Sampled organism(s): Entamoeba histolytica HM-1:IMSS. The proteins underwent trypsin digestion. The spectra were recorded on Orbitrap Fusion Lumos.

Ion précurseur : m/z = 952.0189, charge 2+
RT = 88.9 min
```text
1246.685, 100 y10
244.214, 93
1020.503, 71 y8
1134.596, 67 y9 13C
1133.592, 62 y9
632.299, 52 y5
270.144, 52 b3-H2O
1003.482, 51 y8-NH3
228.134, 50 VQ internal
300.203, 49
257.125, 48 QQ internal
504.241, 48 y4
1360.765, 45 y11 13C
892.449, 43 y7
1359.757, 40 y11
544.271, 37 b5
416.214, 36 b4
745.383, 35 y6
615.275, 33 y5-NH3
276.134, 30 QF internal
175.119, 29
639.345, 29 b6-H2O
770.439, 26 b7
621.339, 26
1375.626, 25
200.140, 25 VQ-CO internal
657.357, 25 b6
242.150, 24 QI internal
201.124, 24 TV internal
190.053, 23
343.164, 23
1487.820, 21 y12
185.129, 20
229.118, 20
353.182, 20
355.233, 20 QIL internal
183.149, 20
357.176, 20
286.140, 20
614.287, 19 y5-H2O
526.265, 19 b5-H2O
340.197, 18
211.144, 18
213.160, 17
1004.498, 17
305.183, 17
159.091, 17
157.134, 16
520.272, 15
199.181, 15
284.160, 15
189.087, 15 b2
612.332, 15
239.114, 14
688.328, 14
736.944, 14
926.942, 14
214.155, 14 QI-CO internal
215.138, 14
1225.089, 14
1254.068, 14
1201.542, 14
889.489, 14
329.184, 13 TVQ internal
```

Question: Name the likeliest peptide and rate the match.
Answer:
1) STVQQILIQFIQNNEK - very high

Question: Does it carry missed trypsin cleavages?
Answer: None.